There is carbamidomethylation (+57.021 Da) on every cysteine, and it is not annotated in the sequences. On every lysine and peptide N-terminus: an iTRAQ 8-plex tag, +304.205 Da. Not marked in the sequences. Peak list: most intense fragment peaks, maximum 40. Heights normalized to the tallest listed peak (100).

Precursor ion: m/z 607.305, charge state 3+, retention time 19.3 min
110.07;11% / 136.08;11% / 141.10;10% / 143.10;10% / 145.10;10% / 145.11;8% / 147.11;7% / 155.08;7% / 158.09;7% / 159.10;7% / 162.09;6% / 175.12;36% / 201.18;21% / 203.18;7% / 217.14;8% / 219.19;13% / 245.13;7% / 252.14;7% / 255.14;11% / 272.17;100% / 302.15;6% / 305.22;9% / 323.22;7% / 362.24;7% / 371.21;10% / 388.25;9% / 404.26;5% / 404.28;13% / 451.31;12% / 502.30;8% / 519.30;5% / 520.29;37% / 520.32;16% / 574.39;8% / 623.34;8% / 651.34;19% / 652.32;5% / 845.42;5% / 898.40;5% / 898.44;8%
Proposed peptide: TNMPPGPFISSDPR (strong)
Mods: only the fixed ones; Calculated monoisotopic mass: 1818.9241 Da; Share of listed intensity explained: 50%; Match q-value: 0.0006; Neutral mass: 1818.893 Da; Stretches of unproven order: T1-N2, P4-D12
Peak annotations: 175.12 -> y1 | 272.17 -> y2 | 520.29 -> b2 | 651.34 -> b3 | 158.09 -> y1-NH3 | 255.14 -> y2-NH3 | 502.30 -> b2-H2O | 623.34 -> a3 | 155.08 -> int. PG | 245.13 -> int. PF | 252.14 -> int. PPG | 302.15 -> int. GPF

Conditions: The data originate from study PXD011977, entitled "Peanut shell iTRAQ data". The sample derives from Arachis hypogaea. Sample conditions: run type: fraction series; material: shell; extract: high-pH reversed-phase peptide fraction; itraq channels: mixed treatment conditions. The protein sample was treated with trypsin for digestion. The experiment used TripleTOF 5600 as its mass spectrometer.